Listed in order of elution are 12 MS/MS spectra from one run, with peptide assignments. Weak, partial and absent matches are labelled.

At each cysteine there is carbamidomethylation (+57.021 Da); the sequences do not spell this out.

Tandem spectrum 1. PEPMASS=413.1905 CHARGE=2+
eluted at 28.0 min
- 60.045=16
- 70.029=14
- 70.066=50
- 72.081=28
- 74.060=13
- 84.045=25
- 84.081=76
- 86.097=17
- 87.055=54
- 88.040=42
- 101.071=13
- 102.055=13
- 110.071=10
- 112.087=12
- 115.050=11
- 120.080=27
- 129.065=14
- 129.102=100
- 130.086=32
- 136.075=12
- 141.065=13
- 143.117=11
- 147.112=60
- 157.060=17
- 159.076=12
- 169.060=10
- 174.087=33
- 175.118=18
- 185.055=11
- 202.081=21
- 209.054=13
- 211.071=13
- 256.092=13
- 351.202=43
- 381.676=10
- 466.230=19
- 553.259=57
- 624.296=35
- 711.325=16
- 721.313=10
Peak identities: y(1) +K at 147.112, y(3) +GF at 351.202, y(4) +D at 466.230, y(5) +S at 553.259, y(6) +A at 624.296, y(7) +S at 711.325, b(2) +NS at 202.081, y(1)-H2O at 129.102, y(1)-NH3 at 130.086, b(2)-NH3 at 185.055, b(3)-NH3 at 256.092, a(1) at 87.055, a(2) at 174.087, internal-SA-H2O at 141.065, internal-SA at 159.076, Imm-S at 60.045, Imm-K-NH3 at 84.081, Imm-D at 88.040, Imm-F at 120.080
Assignment: NSASDGFK - 0.99
PTMs: none; Elemental formula: C34H52N10O14; Monoisotopic mass: 824.3664 Da; Intensity explained: 67%; Measured neutral mass: 824.366 Da; Cleavage: one end was not made by the enzyme

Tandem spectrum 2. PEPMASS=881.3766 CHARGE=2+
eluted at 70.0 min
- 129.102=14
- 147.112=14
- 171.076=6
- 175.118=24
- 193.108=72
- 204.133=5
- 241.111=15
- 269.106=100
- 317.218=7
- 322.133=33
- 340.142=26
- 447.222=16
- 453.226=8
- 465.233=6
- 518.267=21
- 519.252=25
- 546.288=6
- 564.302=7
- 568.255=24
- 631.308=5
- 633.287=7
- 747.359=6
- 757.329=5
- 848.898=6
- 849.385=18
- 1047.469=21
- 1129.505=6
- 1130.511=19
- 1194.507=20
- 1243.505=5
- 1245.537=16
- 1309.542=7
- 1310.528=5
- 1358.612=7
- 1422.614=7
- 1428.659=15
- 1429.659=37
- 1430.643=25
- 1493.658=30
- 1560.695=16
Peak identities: y(1) +R at 175.118, y(4) +TQN[Deamidated] at 519.252, y(6) +ID at 747.359, y(9) +GNE at 1047.469, y(10) +M[Oxidation] at 1194.507, y(11) +D at 1309.542, y(12) +L at 1422.614, y(13) +A at 1493.658, b(2) +HM at 269.106, b(3) +A at 340.142, b(4) +L at 453.226, b(5) +D at 568.255, b(11) at 1243.505, y(10)-CH4SO at 1130.511, y(11)-CH4SO at 1245.537, y(12)-CH4SO at 1358.612, y(13)-CH4SO at 1429.659, y(14)-CH4SO at 1560.695, b(3)-H2O at 322.133, a(2) at 241.111, parent-CH4SO 2+ at 849.385
Assignment: HMALDM[Oxidation]GNEIDTQN[Deamidated]R - 0.70; alternatively HMALDM[Oxidation]GNEIDTQ[Deamidated]NR - 0.25
The fragments leave the site open.
Measured neutral mass: 1760.739 Da

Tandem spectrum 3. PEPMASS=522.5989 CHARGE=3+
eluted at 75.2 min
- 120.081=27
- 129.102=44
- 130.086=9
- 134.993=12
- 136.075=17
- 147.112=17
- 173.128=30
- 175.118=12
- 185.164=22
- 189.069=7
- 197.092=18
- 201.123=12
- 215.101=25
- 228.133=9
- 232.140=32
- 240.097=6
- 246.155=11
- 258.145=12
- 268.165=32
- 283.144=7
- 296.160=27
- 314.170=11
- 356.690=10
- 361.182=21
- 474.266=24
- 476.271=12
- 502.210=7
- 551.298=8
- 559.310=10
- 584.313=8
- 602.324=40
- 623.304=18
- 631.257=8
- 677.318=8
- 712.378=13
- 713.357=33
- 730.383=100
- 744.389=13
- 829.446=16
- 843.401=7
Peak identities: y(1) +K at 147.112, y(4) +SLE at 476.271, y(5) +M[Oxidation] at 623.304, b(7) at 843.401, y(1)-H2O at 129.102, y(1)-NH3 at 130.086, y(2)-H2O at 258.145, y(5)-CH4SO at 559.310, a(2) at 185.164
Assignment: LVKEEDEVM[Oxidation]SLEK as its M+1 isotope - 0.90
PTMs: oxidation on M9; Elemental formula: C66H113N15O26S; Monoisotopic mass: 1563.7702 Da; Intensity explained: 20%; Measured neutral mass: 1564.775 Da (M+1 peak)

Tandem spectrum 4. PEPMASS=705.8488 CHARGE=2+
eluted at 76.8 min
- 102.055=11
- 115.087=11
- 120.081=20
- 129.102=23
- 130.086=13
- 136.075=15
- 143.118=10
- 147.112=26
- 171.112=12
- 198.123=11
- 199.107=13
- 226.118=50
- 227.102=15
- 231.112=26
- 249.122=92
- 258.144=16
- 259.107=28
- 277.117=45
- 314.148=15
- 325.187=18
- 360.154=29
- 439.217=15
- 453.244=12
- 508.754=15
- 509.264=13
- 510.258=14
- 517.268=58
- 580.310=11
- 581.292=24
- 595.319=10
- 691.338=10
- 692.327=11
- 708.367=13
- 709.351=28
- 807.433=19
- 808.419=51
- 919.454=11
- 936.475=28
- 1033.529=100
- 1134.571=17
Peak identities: y(1) +K at 147.112, y(3) +YQ[Deamidated] at 439.217, y(4) +A at 510.258, y(5) +A at 581.292, y(6) +Q at 709.351, y(7) +V at 808.419, y(8) +Q at 936.475, y(9) +P at 1033.529, y(9) 2+ at 517.268, y(10) +T at 1134.571, b(2) +EF at 277.117, y(1)-H2O at 129.102, y(1)-NH3 at 130.086, y(2)-H2O at 258.144, y(6)-NH3 at 692.327, y(8)-NH3 at 919.454, y(9)-NH3 2+ at 508.754, b(2)-H2O at 259.107, b(3)-H2O at 360.154, a(1) at 102.055, a(2) at 249.122, internal-TP-CO at 171.112, internal-PQ-CO at 198.123, internal-TP at 199.107, internal-PQ at 226.118, internal-PQV at 325.187, internal-PQVQ at 453.244, internal-PQVQAA at 595.319, Imm-F at 120.081, Imm-Y at 136.075
Assignment: EFTPQVQAAYQ[Deamidated]K - 0.98
PTMs: deamidation on Q11; Elemental formula: C64H95N15O21; Monoisotopic mass: 1409.6827 Da; Intensity explained: 85%; Measured neutral mass: 1409.683 Da

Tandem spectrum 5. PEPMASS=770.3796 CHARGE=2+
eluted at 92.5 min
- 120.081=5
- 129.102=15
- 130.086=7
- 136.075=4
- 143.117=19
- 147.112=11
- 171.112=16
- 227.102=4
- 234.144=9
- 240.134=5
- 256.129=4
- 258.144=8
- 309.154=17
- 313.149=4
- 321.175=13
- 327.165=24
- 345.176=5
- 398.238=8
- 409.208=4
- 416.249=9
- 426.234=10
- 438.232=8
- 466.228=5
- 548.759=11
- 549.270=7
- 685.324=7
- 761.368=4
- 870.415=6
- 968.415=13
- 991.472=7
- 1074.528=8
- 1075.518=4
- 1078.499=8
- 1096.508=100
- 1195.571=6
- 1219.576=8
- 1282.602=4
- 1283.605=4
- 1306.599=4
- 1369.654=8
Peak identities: y(1) +K at 147.112, y(2) +S at 234.144, y(3) +S at 321.175, y(10) at 1096.508, y(10) 2+ at 548.759, y(11) +V at 1195.571, y(12) +S at 1282.602, y(13) 2+ +S at 685.324, b(2) +GL at 171.112, b(3) +S at 258.144, b(4) +S at 345.176, b(10) at 991.472, b(12) +VE at 1219.576, b(13) +S at 1306.599, y(1)-H2O at 129.102, y(1)-NH3 at 130.086, y(10)-H2O at 1078.499, b(3)-H2O at 240.134, b(4)-H2O at 327.165, b(5)-H2O at 426.234, a(2) at 143.117, parent-H2O 2+ at 761.368, y(12) isotope at 1283.605
Assignment: GLSSVPEVAEVESSK plus a sodium ion in place of a proton (+21.982 Da), site not determined - 0.90
Measured neutral mass: 1538.745 Da

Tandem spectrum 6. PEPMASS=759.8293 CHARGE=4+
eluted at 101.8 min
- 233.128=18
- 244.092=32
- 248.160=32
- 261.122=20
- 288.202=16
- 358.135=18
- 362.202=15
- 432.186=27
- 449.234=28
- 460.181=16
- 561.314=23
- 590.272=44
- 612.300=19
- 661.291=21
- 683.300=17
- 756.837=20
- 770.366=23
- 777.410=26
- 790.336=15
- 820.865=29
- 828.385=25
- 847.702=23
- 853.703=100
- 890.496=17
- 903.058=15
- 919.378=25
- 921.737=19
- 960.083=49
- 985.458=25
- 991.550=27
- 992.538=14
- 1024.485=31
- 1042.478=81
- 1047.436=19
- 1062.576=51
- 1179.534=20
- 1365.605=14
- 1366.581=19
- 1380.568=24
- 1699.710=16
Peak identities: y(2) +TK at 248.160, y(3) +N at 362.202, y(4) +S at 449.234, y(5) +Y at 612.300, y(7) +GT at 770.366, y(9) +SQ at 985.458, y(10) +G at 1042.478, y(11) +H at 1179.534, y(11) 2+ at 590.272, y(13) +GE at 1365.605, y(13) 2+ at 683.300, y(14) 2+ +F at 756.837, y(16) 2+ +GA at 820.865, y(23) 3+ at 853.703, y(25) 3+ +GF at 921.737, y(26) 3+ +N[Deamidated] at 960.083, b(5)-H2O at 460.181, internal-PY-CO at 233.128, internal-AN[Deamidated]G at 244.092, internal-PY at 261.122, internal-PYRED at 661.291, internal-PYREDE at 790.336
Assignment: SAN[Deamidated]GFPYREDEEGAFGEHGSQGTYSNTK - 0.35
Measured neutral mass: 3035.288 Da

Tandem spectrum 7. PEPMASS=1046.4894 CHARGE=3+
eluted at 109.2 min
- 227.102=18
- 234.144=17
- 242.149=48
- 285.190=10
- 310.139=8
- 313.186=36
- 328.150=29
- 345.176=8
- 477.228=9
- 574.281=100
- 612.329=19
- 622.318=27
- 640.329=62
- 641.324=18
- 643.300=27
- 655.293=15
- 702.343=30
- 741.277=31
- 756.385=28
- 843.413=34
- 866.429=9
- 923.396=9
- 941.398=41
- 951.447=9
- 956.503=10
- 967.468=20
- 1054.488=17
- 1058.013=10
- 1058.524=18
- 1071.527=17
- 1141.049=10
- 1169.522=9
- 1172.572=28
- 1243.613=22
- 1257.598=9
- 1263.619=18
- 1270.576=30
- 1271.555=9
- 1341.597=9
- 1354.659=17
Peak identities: y(6) at 702.343, b(3) +SEK at 345.176, y(11)-NH3 2+ at 640.329, y(17)-NH3 2+ at 951.447, b(3)-NH3 at 328.150, b(6)-H2O at 655.293, b(12)-H3PO4 at 1257.598, b(13)-H3PO4 at 1354.659, b(16)-H3PO4 2+ at 843.413
Assignment: SEKEAQS[Phospho]PSPPHPISMGPPTLWPETEAR as its M+1 isotope - 0.30; alternatively SEKEAQSPS[Phospho]PPHPISMGPPTLWPETEAR as its M+1 isotope - 0.20; alternatively S[Phospho]EKEAQSPSPPHPISMGPPTLWPETEAR as its M+1 isotope - 0.10
The fragments leave the site open.
Measured neutral mass: 3136.446 Da (M+1 peak)

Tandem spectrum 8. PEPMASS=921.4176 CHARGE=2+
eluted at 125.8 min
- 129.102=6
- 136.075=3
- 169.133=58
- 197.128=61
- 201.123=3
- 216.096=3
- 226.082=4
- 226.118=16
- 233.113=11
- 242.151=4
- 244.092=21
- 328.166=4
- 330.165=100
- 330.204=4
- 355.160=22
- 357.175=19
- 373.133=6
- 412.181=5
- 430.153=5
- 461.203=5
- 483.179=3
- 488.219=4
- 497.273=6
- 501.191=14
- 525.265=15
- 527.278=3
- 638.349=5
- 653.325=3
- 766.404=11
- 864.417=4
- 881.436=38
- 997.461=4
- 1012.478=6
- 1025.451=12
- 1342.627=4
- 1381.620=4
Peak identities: y(2) +VD at 233.113, y(3) +P at 330.165, y(4) +M at 461.203, b(2) +NE at 244.092, b(3) +E at 373.133, b(4) +G at 430.153, b(5) +A at 501.191, b(10) at 1025.451, b(13) +LQD at 1381.620, b(2)-H2O at 226.082, b(5)-H2O at 483.179, a(2) at 216.096, a(10) at 997.461, internal-GAP at 226.118, internal-MPV at 328.166, internal-PQE at 355.160, internal-LQD at 357.175, internal-PQEG at 412.181, internal-LQDM at 488.219, internal-PQEGI at 525.265, internal-PQEGIL at 638.349
Assignment: NEEGAPQEGILQDMPVD - 0.99
PTMs: none; Elemental formula: C76H120N20O31S; Monoisotopic mass: 1840.8149 Da; Intensity explained: 57%; Measured neutral mass: 1840.821 Da; Cleavage: one end was not made by the enzyme

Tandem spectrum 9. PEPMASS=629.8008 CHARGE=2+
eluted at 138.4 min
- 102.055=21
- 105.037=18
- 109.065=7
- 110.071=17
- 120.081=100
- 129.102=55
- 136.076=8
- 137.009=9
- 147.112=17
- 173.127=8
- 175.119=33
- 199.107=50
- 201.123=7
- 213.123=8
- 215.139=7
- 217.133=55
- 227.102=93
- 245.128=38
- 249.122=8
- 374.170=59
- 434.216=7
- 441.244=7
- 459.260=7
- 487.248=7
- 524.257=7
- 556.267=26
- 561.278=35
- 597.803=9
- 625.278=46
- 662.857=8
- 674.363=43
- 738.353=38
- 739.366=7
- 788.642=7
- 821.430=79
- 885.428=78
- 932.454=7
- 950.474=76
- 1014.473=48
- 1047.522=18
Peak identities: y(1) +R at 175.119, y(5) at 625.278, y(7) +FL at 885.428, y(8) +E at 1014.473, y(9) 2+ +P at 556.267, b(2) +FP at 245.128, b(3) +E at 374.170, y(5)-CH4SO at 561.278, y(6)-CH4SO at 674.363, y(7)-CH4SO at 821.430, y(7)-H2O 2+ at 434.216, y(8)-CH4SO at 950.474, y(9)-CH4SO at 1047.522, a(2) at 217.133, parent-CH4SO 2+ at 597.803, internal-PE-CO at 199.107, internal-LT at 215.139, internal-PE at 227.102, Imm-E at 102.055, Imm-F at 120.081
Assignment: FPEFLTMM[Oxidation]AR - 0.50; alternatively FPEFLTM[Oxidation]MAR - 0.50
The fragments leave the site open.
Measured neutral mass: 1257.587 Da

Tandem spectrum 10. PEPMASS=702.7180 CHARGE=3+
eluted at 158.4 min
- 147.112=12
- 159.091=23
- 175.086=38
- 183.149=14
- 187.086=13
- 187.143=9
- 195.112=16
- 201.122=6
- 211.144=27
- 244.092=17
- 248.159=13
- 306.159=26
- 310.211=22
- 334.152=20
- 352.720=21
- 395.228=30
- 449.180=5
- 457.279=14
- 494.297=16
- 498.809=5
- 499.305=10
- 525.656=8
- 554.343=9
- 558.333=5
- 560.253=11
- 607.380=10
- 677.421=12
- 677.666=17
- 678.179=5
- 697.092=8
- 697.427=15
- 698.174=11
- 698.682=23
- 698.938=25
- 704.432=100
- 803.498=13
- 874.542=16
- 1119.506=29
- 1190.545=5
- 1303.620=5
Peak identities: y(1) +K at 147.112, y(2) +T at 248.159, y(3) +F at 395.228, y(4) +V at 494.297, y(5) +L at 607.380, y(6) +P at 704.432, y(6) 2+ at 352.720, y(7) +V at 803.498, y(8) +A at 874.542, b(2) +FW at 334.152, b(3) +N[Deamidated] at 449.180, b(9) at 1119.506, b(9) 2+ at 560.253, b(11) +IA at 1303.620, a(2) at 306.159, internal-PL-CO at 183.149, internal-PL at 211.144, internal-N[Deamidated]Q at 244.092, internal-VPL at 310.211, internal-PLVF at 457.279, Imm-W at 159.091
Assignment: FWN[Deamidated]QLDKADIAVPLVFTK - 0.85
PTMs: deamidation on N3; Elemental formula: C101H152N22O27; Monoisotopic mass: 2105.1197 Da; Intensity explained: 65%; Measured neutral mass: 2105.132 Da

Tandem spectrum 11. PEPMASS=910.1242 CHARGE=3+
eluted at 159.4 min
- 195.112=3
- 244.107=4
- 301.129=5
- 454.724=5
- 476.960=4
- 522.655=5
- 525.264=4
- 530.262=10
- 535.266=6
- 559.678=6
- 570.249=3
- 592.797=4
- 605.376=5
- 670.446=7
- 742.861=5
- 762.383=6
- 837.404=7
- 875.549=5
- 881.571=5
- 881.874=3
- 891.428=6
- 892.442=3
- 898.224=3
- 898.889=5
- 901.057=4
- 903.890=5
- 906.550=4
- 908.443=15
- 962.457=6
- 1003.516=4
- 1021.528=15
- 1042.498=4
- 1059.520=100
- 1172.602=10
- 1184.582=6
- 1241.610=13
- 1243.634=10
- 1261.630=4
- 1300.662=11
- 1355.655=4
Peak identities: y(4) at 535.266, y(6) +NI at 762.383, y(7) +E at 891.428, y(8) +A at 962.457, y(9) +P at 1059.520, y(9) 2+ at 530.262, y(10) +L at 1172.602, y(11) +A at 1243.634, y(12) +G at 1300.662, b(7) at 570.249, b(10) +GPL at 837.404, b(11) +A at 908.443, b(12) +L at 1021.528, b(13) +Y at 1184.582, b(14) +G at 1241.610, y(9)-NH3 at 1042.498, b(12)-H2O at 1003.516, internal-GW at 244.107, internal-GWG at 301.129, internal-PAENI at 525.264
Assignment: APSAGADGPLALYGWGALPAENISLCR as its M+1 isotope - 0.98
PTMs: only the fixed ones; Elemental formula: C121H187N33O37S; Monoisotopic mass: 2726.3486 Da; Intensity explained: 73%; Measured neutral mass: 2727.351 Da (M+1 peak)

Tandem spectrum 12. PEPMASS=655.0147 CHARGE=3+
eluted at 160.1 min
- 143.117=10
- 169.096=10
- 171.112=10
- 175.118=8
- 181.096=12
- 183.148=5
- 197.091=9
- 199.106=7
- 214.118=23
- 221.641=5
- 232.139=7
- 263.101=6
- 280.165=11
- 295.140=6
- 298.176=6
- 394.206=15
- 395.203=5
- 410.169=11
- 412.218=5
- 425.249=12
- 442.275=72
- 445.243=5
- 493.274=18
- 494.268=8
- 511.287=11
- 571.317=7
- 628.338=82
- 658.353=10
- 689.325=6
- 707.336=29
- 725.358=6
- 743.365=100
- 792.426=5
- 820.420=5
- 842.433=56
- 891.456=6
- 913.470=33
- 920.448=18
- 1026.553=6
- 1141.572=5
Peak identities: none made
Assignment: no confident match
Measured neutral mass: 1962.022 Da

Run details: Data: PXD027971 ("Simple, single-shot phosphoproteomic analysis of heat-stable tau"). The study covers Macaca mulatta and Rattus norvegicus. Recorded for this sample: material: dorsolateral prefrontal cortex; time: 15.5 years of age; age group: young; extract: heat-stable fraction, total lysate (unenriched). The proteins had been digested by trypsin. Mass spectrometer used: Q Exactive.